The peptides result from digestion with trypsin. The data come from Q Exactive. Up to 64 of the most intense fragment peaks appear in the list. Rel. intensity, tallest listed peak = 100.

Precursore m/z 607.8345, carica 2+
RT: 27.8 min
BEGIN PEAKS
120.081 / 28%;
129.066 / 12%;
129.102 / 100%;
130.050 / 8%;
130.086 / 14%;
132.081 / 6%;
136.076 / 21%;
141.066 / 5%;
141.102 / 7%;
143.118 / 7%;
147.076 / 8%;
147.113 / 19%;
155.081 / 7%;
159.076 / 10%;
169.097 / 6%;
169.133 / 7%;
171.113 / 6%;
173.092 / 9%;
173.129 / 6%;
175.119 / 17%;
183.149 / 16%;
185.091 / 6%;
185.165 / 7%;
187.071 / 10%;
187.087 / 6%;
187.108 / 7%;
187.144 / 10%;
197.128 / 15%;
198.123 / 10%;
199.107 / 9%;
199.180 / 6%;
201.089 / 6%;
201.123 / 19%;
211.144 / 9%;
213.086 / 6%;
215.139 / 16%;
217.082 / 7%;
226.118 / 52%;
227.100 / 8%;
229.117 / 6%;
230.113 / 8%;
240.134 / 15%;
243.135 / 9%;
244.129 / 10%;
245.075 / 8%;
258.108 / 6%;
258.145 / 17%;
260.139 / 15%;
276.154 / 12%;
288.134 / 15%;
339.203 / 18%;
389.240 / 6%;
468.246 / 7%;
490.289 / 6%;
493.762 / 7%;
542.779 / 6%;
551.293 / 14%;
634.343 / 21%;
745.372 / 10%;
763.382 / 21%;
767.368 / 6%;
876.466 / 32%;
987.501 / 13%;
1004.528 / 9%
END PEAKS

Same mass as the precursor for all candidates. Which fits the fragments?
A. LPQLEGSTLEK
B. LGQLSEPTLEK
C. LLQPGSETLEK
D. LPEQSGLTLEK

Option A. How many b and y ions match? 11 for A, 6 for B, 6 for C and 8 for D.

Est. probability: 0.90
Competing matches: LPQLEGSTIEK [0.10]
Ion assignments for the first candidate:
m/z 129.102: y1-H2O+
m/z 130.086: y1-NH3+
m/z 147.113: y1+
m/z 183.149: a2+
m/z 211.144: b2+
m/z 258.145: y2-H2O+
m/z 276.154: y2+
m/z 339.203: b3+
m/z 389.240: y3+
m/z 468.246: internal PQLE
m/z 490.289: y4+
m/z 493.762: y9-H2O++
m/z 542.779: y10-NH3++
m/z 551.293: y10++
m/z 634.343: y6+
m/z 745.372: y7-H2O+
m/z 763.382: y7+
m/z 876.466: y8+
m/z 987.501: y9-NH3+
m/z 1004.528: y9+